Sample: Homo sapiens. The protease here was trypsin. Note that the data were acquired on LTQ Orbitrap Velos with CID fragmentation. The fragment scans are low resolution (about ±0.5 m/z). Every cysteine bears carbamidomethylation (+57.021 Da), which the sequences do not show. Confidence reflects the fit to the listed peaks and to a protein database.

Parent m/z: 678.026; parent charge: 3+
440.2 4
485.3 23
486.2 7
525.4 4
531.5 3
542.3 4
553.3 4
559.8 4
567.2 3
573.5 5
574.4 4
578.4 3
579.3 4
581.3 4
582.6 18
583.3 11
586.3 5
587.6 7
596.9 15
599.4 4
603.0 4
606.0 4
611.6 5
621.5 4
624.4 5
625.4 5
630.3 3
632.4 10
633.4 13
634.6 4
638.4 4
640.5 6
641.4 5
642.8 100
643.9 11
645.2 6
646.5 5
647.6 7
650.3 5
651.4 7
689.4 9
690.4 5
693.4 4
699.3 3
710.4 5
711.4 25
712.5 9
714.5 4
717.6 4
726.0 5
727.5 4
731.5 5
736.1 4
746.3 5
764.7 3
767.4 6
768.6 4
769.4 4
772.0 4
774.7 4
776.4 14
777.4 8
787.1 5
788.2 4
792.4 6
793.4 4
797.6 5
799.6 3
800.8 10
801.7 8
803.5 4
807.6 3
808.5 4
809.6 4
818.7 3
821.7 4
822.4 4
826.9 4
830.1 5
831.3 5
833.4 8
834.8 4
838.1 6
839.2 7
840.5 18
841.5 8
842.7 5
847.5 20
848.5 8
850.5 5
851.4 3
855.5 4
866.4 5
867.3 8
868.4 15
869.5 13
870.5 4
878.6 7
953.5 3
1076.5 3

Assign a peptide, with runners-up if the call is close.
GSR[+10.0083]VDIETPNLEGTLTGPR[+10.0083]
Estimated probability: 99%

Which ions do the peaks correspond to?
711.4 [y(7)+]; 847.5 [b(16)++]; 840.5 [y(8)+]; 582.6 [y(11)++]; 868.4 [b(8)+]; 596.9 [b(11)++]; 633.4 [y(12)++]; 712.5 [y(7)+ isotope]; 841.5 [y(8)+ isotope]; 767.4 [b(7)+]; 440.2 [y(4)+]; 553.3 [y(5)+]; 638.4 [b(6)+]; 953.5 [y(9)+]

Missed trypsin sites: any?
The peptide contains none.